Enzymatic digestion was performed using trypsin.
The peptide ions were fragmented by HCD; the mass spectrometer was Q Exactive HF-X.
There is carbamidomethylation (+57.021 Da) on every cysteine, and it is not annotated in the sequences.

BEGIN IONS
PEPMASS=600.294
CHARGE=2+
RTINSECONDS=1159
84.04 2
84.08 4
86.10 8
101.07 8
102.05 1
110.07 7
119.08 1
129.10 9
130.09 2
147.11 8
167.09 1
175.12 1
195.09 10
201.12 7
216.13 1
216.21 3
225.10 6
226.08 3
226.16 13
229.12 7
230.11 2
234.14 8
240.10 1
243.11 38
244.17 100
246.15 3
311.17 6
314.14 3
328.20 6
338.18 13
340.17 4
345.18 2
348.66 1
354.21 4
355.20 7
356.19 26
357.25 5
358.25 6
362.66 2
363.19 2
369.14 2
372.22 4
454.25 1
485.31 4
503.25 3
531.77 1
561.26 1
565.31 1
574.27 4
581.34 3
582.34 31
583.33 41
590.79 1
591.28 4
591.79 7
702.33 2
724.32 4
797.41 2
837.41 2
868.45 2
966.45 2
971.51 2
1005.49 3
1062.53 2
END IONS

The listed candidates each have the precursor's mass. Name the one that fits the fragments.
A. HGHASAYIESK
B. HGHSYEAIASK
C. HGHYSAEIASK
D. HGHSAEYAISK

A.

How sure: 0.99
Interpreted peaks:
84.04	immonium E-H2O
84.08	immonium K-NH3
86.10	immonium L/I
102.05	immonium E
110.07	immonium H
129.10	y1-H2O
130.09	y1-NH3
147.11	y1
167.09	a2
195.09	b2
216.13	y2-H2O
234.14	y2
311.17	y5-H2O 2+
314.14	b3-H2O
345.18	y3-H2O
362.66	b7 2+
363.19	y3
503.25	y9 2+
531.77	y10 2+
561.26	b6
591.28	precursor-H2O 2+
591.79	precursor-NH3 2+
724.32	b7
797.41	y7
837.41	b8
868.45	y8
966.45	b9
1005.49	y9
1062.53	y10